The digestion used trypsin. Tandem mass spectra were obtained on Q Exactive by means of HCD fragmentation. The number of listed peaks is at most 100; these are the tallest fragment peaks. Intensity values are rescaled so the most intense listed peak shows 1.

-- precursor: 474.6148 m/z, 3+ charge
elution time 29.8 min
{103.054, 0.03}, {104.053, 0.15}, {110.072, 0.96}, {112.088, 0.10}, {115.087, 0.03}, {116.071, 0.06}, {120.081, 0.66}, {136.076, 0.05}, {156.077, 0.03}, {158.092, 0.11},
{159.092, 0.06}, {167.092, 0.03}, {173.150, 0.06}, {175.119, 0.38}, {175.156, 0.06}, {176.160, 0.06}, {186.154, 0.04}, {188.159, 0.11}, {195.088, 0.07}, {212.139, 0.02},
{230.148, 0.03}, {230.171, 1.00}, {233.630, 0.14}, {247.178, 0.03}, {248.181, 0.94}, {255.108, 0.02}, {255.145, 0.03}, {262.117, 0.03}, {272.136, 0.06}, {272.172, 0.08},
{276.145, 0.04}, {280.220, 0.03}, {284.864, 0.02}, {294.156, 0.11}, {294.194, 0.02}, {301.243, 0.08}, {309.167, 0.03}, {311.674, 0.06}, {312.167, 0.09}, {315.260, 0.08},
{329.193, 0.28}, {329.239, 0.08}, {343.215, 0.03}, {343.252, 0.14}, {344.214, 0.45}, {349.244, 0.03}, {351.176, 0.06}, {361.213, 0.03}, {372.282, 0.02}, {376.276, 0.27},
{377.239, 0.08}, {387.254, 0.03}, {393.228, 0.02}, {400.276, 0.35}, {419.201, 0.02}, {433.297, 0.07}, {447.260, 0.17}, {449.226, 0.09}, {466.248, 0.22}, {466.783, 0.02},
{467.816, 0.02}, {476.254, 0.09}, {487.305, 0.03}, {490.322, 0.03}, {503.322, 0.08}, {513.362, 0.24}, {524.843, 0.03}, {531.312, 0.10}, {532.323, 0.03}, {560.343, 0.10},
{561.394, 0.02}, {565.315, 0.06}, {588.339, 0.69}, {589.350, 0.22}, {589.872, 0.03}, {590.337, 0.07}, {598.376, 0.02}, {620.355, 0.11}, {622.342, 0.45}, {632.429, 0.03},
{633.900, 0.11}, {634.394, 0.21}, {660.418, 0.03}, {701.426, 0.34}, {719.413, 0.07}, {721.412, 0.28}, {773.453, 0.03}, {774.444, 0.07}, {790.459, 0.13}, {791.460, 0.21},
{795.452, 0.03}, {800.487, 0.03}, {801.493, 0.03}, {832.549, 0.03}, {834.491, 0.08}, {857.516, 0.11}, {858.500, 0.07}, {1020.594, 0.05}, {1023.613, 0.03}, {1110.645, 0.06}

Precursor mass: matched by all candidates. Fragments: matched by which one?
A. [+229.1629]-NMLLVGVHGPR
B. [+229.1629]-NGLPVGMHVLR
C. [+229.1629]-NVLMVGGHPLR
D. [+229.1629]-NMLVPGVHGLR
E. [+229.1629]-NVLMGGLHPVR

(A)

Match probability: 0.99
Ion assignments: 175.119 (y1), 272.172 (y2), 329.193 (y3), 466.248 (y4), 233.630 (y4++), 565.315 (y5), 622.342 (y6), 311.674 (y6++), 721.412 (y7), 361.213 (y7++), 834.491 (y8), 344.214 (b1), 588.339 (b3), 701.426 (b4), 800.487 (b5), 857.516 (b6), 158.092 (y1-NH3), 255.145 (y2-NH3), 312.167 (y3-NH3), 449.226 (y4-NH3), 447.260 (a2), 560.343 (a3), 167.092 (int. HG-CO), 195.088 (int. HG), 294.156 (int. GVH), 351.176 (int. GVHG), 104.053 (imm M), 110.072 (imm H), 112.088 (imm R-NH3), 230.171 (intact tag)